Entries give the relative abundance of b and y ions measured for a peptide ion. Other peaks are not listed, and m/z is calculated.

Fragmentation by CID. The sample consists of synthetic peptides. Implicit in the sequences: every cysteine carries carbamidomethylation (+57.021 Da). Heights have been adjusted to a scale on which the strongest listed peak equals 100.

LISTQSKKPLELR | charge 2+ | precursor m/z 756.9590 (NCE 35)
• 227.18(2) = b2
• 288.20(36) = y2
• 314.21(2) = b3
• 379.72(2) = b7²⁺
• 415.26(1) = b4
• 417.25(3) = y3
• 443.77(1) = b8²⁺
• 485.81(1) = y8²⁺
• 530.33(3) = y4
• 543.31(5) = b5
• 549.84(4) = y9²⁺
• 600.36(13) = y10²⁺
• 613.36(2) = b11²⁺
• 627.38(100) = y5
• 630.35(5) = b6
• 643.88(75) = y11²⁺
• 669.90(1) = b12²⁺
• 700.42(12) = y12²⁺
• 883.57(21) = y7
• 886.54(35) = b8
• 970.60(39) = y8
• 1096.67(2) = b10
• 1098.66(10) = y9
• 1199.71(3) = y10
• 1225.72(29) = b11
• 1286.74(11) = y11
• 1338.80(7) = b12

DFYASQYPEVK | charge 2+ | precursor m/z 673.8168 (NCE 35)
• 246.18(7) = y2
• 263.10(13) = b2
• 318.17(2) = y5²⁺
• 375.22(2) = y3
• 382.20(3) = y6²⁺
• 426.17(33) = b3
• 461.24(3) = y8²⁺
• 472.28(100) = y4
• 497.20(34) = b4
• 542.77(41) = y9²⁺
• 584.24(16) = b5
• 616.30(9) = y10²⁺
• 635.34(65) = y5
• 712.29(31) = b6
• 763.40(19) = y6
• 850.43(69) = y7
• 875.36(73) = b7
• 921.47(51) = y8
• 972.41(4) = b8
• 1084.53(27) = y9
• 1101.45(5) = b9
• 1200.52(39) = b10

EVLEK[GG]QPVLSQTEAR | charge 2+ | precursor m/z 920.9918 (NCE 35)
• 375.20(2) = y3
• 471.24(2) = b4
• 476.25(5) = y4
• 500.77(5) = y9²⁺
• 604.30(6) = y5
• 685.87(6) = y11²⁺
• 691.34(37) = y6
• 713.38(7) = b5
• 750.39(9) = y12²⁺
• 798.42(2) = b13²⁺
• 804.42(24) = y7
• 806.94(17) = y13²⁺
• 841.44(19) = b6
• 856.47(1) = y14²⁺
• 903.49(11) = y8
• 1000.54(100) = y9
• 1037.56(6) = b8
• 1128.60(30) = y10
• 1150.65(12) = b9
• 1237.68(2) = b10
• 1365.74(2) = b11
• 1370.74(6) = y11
• 1499.78(1) = y12
• 1595.83(2) = b13
• 1666.86(1) = b14

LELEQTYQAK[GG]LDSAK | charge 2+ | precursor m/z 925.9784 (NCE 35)
• 305.18(18) = y3
• 356.22(10) = b3
• 420.21(27) = y4
• 485.26(15) = b4
• 487.77(1) = y8²⁺
• 533.29(49) = y5
• 569.30(2) = y9²⁺
• 613.32(10) = b5
• 619.82(2) = y10²⁺
• 683.85(9) = y11²⁺
• 714.37(12) = b6
• 748.37(23) = y12²⁺
• 773.89(1) = b12²⁺
• 775.43(67) = y6
• 804.92(96) = y13²⁺
• 817.41(3) = b13²⁺
• 846.47(93) = y7
• 852.93(3) = b14²⁺
• 869.44(74) = y14²⁺
• 877.43(14) = b7
• 974.53(70) = y8
• 1005.49(12) = b8
• 1076.53(23) = b9
• 1137.59(100) = y9
• 1238.64(93) = y10
• 1318.66(26) = b10
• 1366.70(45) = y11
• 1431.75(15) = b11
• 1495.74(17) = y12
• 1546.77(19) = b12
• 1608.82(4) = y13
• 1633.81(3) = b13
• 1704.84(6) = b14

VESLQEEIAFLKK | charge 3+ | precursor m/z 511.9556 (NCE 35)
• 229.12(11) = b2
• 360.24(1) = y6²⁺
• 535.36(2) = y4
• 553.32(3) = y9²⁺
• 606.40(3) = y5
• 609.86(7) = y10²⁺
• 653.37(100) = y11²⁺
• 694.38(1) = b12²⁺
• 717.90(22) = y12²⁺

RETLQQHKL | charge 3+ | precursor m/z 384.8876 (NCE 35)
• 132.10(8) = y1
• 194.10(5) = b3²⁺
• 199.13(5) = y3²⁺
• 250.65(6) = b4²⁺
• 260.20(30) = y2
• 263.16(2) = y4²⁺
• 286.15(25) = b2
• 314.67(19) = b5²⁺
• 327.19(10) = y5²⁺
• 378.70(24) = b6²⁺
• 387.20(14) = b3
• 397.26(31) = y3
• 434.26(10) = y7²⁺
• 447.23(25) = b7²⁺
• 498.78(2) = y8²⁺
• 500.28(100) = b4
• 511.28(73) = b8²⁺
• 525.31(31) = y4
• 628.34(21) = b5
• 653.37(14) = y5
• 756.40(11) = b6
• 893.46(2) = b7

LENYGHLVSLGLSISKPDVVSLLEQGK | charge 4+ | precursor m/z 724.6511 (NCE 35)
• 243.13(2) = b2
• 332.19(5) = y3
• 344.21(3) = y6²⁺
• 357.18(2) = b3
• 387.72(8) = y7²⁺
• 414.21(2) = b7²⁺
• 437.26(6) = y8²⁺
• 438.25(3) = y12³⁺
• 461.24(41) = y4
• 463.74(5) = b8²⁺
• 467.26(2) = y13³⁺
• 486.79(1) = y9²⁺
• 504.96(4) = y14³⁺
• 507.26(3) = b9²⁺
• 520.24(3) = b4
• 563.80(6) = b10²⁺
• 571.66(5) = y16³⁺
• 574.32(80) = y5
• 577.26(3) = b5
• 590.67(2) = y17³⁺
• 592.83(14) = y11²⁺
• 603.67(2) = b17³⁺
• 628.37(3) = y18³⁺
• 642.01(2) = b18³⁺
• 648.85(23) = b12²⁺
• 656.88(17) = y12²⁺
• 675.03(17) = b19³⁺
• 687.40(26) = y6
• 690.40(6) = y20³⁺
• 692.37(30) = b13²⁺
• 700.39(21) = y13²⁺
• 708.06(32) = b20³⁺
• 714.32(5) = b6
• 737.07(15) = b21³⁺
• 748.91(10) = b14²⁺
• 756.94(36) = y14²⁺
• 774.44(62) = y7
• 792.43(26) = b15²⁺
• 800.45(61) = y15²⁺
• 812.46(47) = b23³⁺
• 827.40(7) = b7
• 847.14(5) = y24³⁺
• 855.47(9) = b24³⁺
• 856.47(25) = b16²⁺
• 873.50(8) = y8
• 885.50(53) = y17²⁺
• 905.00(19) = b17²⁺
• 917.16(15) = b26³⁺
• 926.47(12) = b8
• 928.17(6) = y26³⁺
• 942.05(5) = y18²⁺
• 962.51(18) = b18²⁺
• 972.57(5) = y9
• 985.56(6) = y19²⁺
• 1012.05(100) = b19²⁺
• 1013.51(30) = b9
• 1061.58(41) = b20²⁺
• 1087.60(1) = y10
• 1105.10(24) = b21²⁺
• 1126.59(4) = b10
• 1161.64(15) = b22²⁺
• 1183.61(5) = b11
• 1184.65(6) = y11
• 1218.18(1) = b23²⁺
• 1296.69(2) = b12
• 1383.73(1) = b13
• 1496.81(1) = b14

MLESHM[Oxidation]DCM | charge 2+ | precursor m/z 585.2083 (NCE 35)
• 245.13(36) = b2
• 310.09(24) = y2
• 355.11(1) = y5²⁺
• 373.15(10) = b6²⁺
• 374.17(10) = b3
• 398.62(3) = y6²⁺
• 425.12(8) = y3
• 430.67(10) = b7²⁺
• 461.21(12) = b4
• 463.15(14) = y7²⁺
• 510.68(76) = b8²⁺
• 519.69(22) = y8²⁺
• 572.15(11) = y4
• 598.27(8) = b5
• 709.21(18) = y5
• 745.30(14) = b6
• 796.24(48) = y6
• 860.33(51) = b7
• 925.28(100) = y7
• 1020.36(26) = b8
• 1038.37(15) = y8

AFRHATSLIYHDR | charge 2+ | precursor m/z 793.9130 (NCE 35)
• 290.15(3) = y2
• 375.21(25) = b3
• 427.20(6) = y3
• 452.24(2) = y7²⁺
• 499.28(6) = b9²⁺
• 512.27(6) = b4
• 538.28(4) = y9²⁺
• 580.81(5) = b10²⁺
• 583.31(4) = b5
• 590.27(14) = y4
• 606.81(7) = y10²⁺
• 649.34(10) = b11²⁺
• 684.36(6) = b6
• 703.35(11) = y5
• 706.86(8) = b12²⁺
• 758.39(7) = y12²⁺
• 771.39(11) = b7
• 816.44(6) = y6
• 884.47(5) = b8
• 903.47(13) = y7
• 997.56(22) = b9
• 1004.52(14) = y8
• 1075.55(20) = y9
• 1160.62(23) = b10
• 1212.61(58) = y10
• 1297.68(4) = b11
• 1368.71(3) = y11
• 1412.71(100) = b12

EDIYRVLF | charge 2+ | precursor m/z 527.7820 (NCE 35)
• 166.09(76) = y1
• 245.08(13) = b2
• 279.17(45) = y2
• 339.17(5) = b5²⁺
• 349.21(3) = y5²⁺
• 358.16(16) = b3
• 378.24(18) = y3
• 388.70(11) = b6²⁺
• 405.75(16) = y6²⁺
• 445.24(79) = b7²⁺
• 463.26(18) = y7²⁺
• 521.22(13) = b4
• 534.34(50) = y4
• 677.33(18) = b5
• 697.40(76) = y5
• 776.39(32) = b6
• 810.49(24) = y6
• 889.48(100) = b7
• 925.51(3) = y7

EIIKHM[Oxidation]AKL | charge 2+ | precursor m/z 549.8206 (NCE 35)
• 242.66(7) = b4²⁺
• 243.13(12) = b2
• 260.20(7) = y2
• 331.23(5) = y3
• 356.22(5) = b3
• 372.22(5) = y6²⁺
• 420.23(3) = b7²⁺
• 428.76(21) = y7²⁺
• 478.27(8) = y4
• 484.31(100) = b4
• 485.30(10) = y8²⁺
• 615.33(29) = y5
• 621.37(1) = b5
• 743.42(13) = y6
• 768.41(2) = b6
• 839.44(9) = b7
• 856.51(10) = y7

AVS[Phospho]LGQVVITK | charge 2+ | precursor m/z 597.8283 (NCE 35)
• 171.11(2) = b2
• 248.16(20) = y2
• 338.11(14) = b3
• 344.22(2) = y6²⁺
• 361.24(43) = y3
• 460.31(34) = y4
• 508.22(2) = b5
• 512.78(7) = y9²⁺
• 559.38(18) = y5
• 562.31(5) = y10²⁺
• 636.28(4) = b6
• 687.44(19) = y6
• 735.34(4) = b7
• 744.46(100) = y7
• 834.41(5) = b8
• 857.55(17) = y8
• 947.50(6) = b9
• 1024.54(49) = y9
• 1048.54(2) = b10

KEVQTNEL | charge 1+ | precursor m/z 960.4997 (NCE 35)
• 357.21(9) = b3
• 375.19(4) = y3
• 476.24(8) = y4
• 485.27(16) = b4
• 586.32(37) = b5
• 604.29(21) = y5
• 700.36(24) = b6
• 703.36(15) = y6
• 829.41(100) = b7
• 832.40(2) = y7